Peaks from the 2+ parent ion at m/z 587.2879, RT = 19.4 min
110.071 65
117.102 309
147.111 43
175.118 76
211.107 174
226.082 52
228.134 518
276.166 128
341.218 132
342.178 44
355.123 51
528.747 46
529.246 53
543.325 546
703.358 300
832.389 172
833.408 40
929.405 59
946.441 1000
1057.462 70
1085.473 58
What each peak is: 175.118 = y_1, 211.107 = b_2-17, 228.134 = b_2, 276.166 = y_2, 342.178 = b_3, 528.747 = y_9-18(2+), 529.246 = y_9-17(2+), 543.325 = y_5, 703.358 = y_6, 832.389 = y_7, 929.405 = y_8-17, 946.441 = y_8, 1057.462 = y_9-17
Putative peptide: VQNEC(+57.02)PGITR, probability 0.99
PTMs: carbamidomethylation on C5
Monoisotopic mass: 1172.5608 Da
Mass error: +0.4 ppm
Share of listed intensity explained: 81%
Backbone bonds with an ion: 6 of 9
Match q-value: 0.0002
Source protein: Carboxypeptidase N catalytic chain (CPN1, P15169)
Location: 38-47
Neutral mass: 1172.561 Da
Stretches of unproven order: V1-Q2, P6-I8

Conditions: Derived from Homo sapiens. Sample details: material: depleted plasma; treatment: adalimumab; clinical group: axial spondyloarthritis, non-responder. The proteins were cleaved with trypsin. Source instrument: Q Exactive HF.